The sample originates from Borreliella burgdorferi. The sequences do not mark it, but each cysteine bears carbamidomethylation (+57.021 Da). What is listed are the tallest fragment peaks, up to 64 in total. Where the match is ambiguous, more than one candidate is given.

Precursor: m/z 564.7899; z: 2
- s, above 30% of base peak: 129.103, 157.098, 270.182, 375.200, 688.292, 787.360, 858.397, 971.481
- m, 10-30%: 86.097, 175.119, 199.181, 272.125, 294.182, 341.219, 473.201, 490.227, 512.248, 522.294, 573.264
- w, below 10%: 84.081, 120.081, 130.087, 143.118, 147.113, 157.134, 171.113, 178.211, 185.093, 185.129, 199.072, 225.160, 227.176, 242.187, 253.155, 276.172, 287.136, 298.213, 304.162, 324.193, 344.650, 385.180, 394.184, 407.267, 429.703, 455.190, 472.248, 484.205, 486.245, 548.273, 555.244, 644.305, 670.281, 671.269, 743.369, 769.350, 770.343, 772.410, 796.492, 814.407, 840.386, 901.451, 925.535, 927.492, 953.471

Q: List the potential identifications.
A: RIGLDS[Phospho]LFK (99%)

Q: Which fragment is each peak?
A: 147.113: y1 | 294.182: y2 | 407.267: y3 | 270.182: b2 | 129.103: y1-H2O | 130.087: y1-NH3 | 276.172: y2-H2O | 671.269: y5-H2O | 84.081: Imm-K-NH3 | 86.097: Imm-L/I | 120.081: Imm-F

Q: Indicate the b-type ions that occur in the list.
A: b2.

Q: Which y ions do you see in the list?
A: y1, y2 and y3.

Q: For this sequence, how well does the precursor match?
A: Expected m/z 564.7943; deviation -7.8 ppm.

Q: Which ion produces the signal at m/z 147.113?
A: m/z 147.113 is labelled y1, which refers to the last residue (K), charge 1+.